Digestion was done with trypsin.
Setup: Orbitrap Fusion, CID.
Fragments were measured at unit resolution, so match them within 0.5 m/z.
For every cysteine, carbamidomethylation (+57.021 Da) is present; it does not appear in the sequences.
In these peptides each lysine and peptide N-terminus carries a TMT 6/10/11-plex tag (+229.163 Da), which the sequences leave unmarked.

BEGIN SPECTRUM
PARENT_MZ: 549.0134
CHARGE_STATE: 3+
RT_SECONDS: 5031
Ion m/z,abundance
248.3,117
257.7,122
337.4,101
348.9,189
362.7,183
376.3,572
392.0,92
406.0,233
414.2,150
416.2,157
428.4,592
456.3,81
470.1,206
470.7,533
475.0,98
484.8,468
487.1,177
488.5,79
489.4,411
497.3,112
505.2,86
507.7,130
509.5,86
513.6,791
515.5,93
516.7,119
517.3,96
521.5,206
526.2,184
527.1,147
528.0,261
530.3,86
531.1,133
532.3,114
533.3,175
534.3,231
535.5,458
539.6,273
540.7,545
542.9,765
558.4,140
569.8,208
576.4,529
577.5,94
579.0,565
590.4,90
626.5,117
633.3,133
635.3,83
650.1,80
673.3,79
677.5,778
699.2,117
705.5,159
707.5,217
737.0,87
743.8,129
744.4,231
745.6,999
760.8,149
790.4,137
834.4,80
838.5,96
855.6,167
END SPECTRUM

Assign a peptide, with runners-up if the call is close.
RQPLMITSIK [0.99]

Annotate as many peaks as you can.
257.7: b2(2+); 362.7: b4(2+); 376.3: y1; 428.4: b5(2+); 484.8: b6(2+); 489.4: y2; 497.3: b2-17; 535.5: b7(2+); 576.4: y3; 577.5: y3 iso1; 579.0: b8(2+); 677.5: y4; 707.5: b4-17; 790.4: y5; 855.6: b5

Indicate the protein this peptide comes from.
Narbonolide/10-deoxymethynolide synthase PikA1 (PAPYR_8948, A0ABQ8U9J5), residues 8258 to 8267.

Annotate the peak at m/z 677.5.
The signal at m/z 677.5 corresponds to y4, namely the last 4 residues (TSIK), charge 1+.

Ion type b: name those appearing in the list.
b2, b4, b5, b6, b7 and b8.